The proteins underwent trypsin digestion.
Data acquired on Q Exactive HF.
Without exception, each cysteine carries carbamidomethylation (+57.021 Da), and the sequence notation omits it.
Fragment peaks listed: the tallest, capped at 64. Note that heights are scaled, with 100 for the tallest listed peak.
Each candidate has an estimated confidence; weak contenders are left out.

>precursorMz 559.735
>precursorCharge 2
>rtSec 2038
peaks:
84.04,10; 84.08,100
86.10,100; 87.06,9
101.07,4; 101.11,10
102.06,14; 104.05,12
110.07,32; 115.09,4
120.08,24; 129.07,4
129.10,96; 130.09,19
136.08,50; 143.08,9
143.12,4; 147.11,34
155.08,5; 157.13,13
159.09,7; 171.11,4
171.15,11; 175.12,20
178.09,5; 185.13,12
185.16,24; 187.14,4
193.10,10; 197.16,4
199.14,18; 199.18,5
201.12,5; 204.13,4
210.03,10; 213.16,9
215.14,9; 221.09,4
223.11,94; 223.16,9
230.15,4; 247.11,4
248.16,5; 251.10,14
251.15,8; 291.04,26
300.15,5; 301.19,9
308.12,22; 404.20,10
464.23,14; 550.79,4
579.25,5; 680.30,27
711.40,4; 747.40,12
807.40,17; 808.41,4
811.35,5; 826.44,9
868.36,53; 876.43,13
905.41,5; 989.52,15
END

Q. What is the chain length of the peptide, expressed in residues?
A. The peptide has 10 residues.

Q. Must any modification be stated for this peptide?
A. No reportable modification.

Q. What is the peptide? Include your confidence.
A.
1. SYGMTDTMGR (prob. 0.99)

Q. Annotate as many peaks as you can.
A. immonium M (104.05), immonium Y (136.08), y1 (175.12), a2 (223.11), b2 (251.10), b3 (308.12), y4 (464.23), y5 (579.25), y6 (680.30), y8 (868.36)